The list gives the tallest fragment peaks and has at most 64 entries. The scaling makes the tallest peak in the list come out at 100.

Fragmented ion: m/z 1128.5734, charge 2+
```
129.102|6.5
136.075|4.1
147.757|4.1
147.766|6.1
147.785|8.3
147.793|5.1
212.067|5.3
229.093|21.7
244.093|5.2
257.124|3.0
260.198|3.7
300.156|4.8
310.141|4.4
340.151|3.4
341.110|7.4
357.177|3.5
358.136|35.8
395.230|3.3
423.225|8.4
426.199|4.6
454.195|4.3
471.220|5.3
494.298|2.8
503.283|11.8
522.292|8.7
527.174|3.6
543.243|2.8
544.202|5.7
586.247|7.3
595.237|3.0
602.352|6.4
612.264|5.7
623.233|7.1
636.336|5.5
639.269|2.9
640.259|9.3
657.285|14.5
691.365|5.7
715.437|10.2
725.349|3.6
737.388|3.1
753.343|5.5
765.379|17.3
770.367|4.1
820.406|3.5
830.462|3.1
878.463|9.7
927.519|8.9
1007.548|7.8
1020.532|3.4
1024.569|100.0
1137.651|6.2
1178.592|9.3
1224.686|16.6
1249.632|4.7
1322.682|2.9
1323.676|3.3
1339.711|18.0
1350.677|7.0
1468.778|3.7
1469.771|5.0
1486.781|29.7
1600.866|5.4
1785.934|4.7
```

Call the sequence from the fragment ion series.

For the precursor at m/z 1128.5734 in charge state 2+, the neutral mass is 2255.132 Da.

y series read C-terminus first; origin at water plus a proton (19.018):
y2 260.198: +241.180 = possibly K + L/I (order not shown)
y4 503.283: +243.085 = possibly D + Q, or E + N, or G + W (order not shown)
y5 602.352: +99.069 = V
y6 715.437: +113.085 = L/I
y7 830.462: +115.025 = D
y8 927.519: +97.057 = P
y9 1024.569: +97.050 = P
y10 1137.651: +113.082 = L/I
y11 1224.686: +87.035 = S
y12 1339.711: +115.025 = a gap consistent with D
y13 1486.781: +147.070 = F
y ion 1785.934: +299.153 = possibly L/I + W (order not shown)
Remaining mass between the last y ion and MH+: 470.21 = a gap (residues unknown)

b series from the N-terminal end, starting value H+ (1.007):
b2 229.093: +228.086 = possibly M + P, or N + N (order not shown)
b3 358.136: +129.043 = E
b4 471.220: +113.084 = L/I
b5 586.247: +115.027 = D
b6 657.285: +71.038 = A
b7 770.367: +113.082 = L/I

Sequence with mass gaps: {228.086}ELDALF{115.025}SLPPDLV{243.085}{241.180}. L stands for leucine or isoleucine, which have the same mass.

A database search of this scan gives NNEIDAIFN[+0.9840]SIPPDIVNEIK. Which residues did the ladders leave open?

228.086: NN, 228.086 by calculation
115.025: N[+0.9840], 115.027 by calculation
243.085: NE, 243.086 by calculation
241.180: IK, 241.179 by calculation
The peptide's calculated mass is 2255.132 Da.

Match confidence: 99%
Assignments:
1024.569  y9
358.136  b3
1486.781  y13
229.093  b2
1339.711  y12
1224.686  y11
657.285  b6
503.283  y4
715.437  y6
640.259  b6-NH3
927.519  y8
522.292  internal-PPDIV
423.225  internal-IPPD
1007.548  y9-NH3
341.110  b3-NH3
586.247  b5
129.102  y1-H2O
602.352  y5
1137.651  y10
753.343  b7-NH3
636.336  internal-PPDIVN
212.067  b2-NH3
471.220  b4
244.093  internal-NE
1469.771  y13-H2O M+1
300.156  internal-IDA
1785.934  y16
310.141  internal-PPD
454.195  b4-NH3
770.367  b7
1468.778  y13-H2O
260.198  y2
357.177  internal-NEI
395.230  internal-SIPP
1323.676  y12-NH3 M+1
830.462  y7
1322.682  y12-NH3
639.269  b6-H2O